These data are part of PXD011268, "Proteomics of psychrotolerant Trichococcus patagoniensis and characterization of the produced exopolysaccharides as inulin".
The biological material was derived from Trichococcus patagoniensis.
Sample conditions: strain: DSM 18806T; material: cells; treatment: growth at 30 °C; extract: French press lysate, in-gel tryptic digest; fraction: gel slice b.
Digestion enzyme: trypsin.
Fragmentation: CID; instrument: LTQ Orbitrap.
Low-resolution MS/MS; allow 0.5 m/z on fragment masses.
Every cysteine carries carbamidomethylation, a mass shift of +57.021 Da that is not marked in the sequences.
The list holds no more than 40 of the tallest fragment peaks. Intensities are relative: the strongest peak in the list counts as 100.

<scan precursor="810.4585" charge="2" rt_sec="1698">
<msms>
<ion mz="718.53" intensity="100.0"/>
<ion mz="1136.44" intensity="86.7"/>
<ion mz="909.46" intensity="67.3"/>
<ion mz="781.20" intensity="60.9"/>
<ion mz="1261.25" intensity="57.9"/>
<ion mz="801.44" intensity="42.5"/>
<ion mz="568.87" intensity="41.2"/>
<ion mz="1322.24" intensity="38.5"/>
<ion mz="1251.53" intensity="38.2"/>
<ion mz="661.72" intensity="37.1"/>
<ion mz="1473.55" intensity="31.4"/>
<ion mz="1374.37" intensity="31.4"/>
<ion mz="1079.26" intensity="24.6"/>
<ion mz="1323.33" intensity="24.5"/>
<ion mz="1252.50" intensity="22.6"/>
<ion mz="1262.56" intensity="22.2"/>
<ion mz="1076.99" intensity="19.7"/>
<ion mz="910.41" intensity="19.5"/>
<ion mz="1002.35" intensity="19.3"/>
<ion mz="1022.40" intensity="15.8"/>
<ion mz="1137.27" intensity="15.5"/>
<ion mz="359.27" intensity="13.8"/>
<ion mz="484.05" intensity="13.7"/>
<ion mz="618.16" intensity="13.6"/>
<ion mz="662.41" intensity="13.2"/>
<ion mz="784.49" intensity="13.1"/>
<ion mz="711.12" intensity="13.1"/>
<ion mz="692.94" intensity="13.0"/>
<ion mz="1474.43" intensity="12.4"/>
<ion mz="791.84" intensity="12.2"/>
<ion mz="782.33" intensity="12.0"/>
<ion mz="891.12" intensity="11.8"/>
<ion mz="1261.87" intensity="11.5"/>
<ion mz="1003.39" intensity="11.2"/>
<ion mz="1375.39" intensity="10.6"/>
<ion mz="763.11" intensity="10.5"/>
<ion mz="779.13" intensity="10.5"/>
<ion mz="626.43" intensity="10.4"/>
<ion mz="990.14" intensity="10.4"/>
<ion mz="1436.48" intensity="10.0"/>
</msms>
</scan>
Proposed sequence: AIIADGGIKYSGDIVK 99%
Monoisotopic mass: 1618.8930 Da
Precursor error: +5.8 ppm
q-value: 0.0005
Species: Trichococcus patagoniensis
Precursor neutral mass: 1618.902 Da
Order not fixed by the main ion series: A1-I2, S11-D13
Peak assignments: [(359.27, "y3"), (618.16, "y6"), (781.20, "y7"), (909.46, "y8"), (1022.40, "y9"), (1079.26, "y10"), (1136.44, "y11"), (568.87, "y11++"), (1251.53, "y12"), (626.43, "y12++"), (1322.24, "y13"), (661.72, "y13++"), (718.53, "y14++"), (484.05, "b5"), (711.12, "b8"), (1002.35, "b10"), (1261.25, "b13"), (1374.37, "b14"), (1473.55, "b15"), (763.11, "y7-H2O"), (801.44, "precursor-H2O++"), (782.33, "y7 isotope"), (910.41, "y8 isotope"), (1003.39, "b10 isotope"), (1137.27, "y11 isotope"), (1252.50, "y12 isotope"), (1323.33, "y13 isotope"), (1375.39, "b14 isotope"), (1474.43, "b15 isotope")]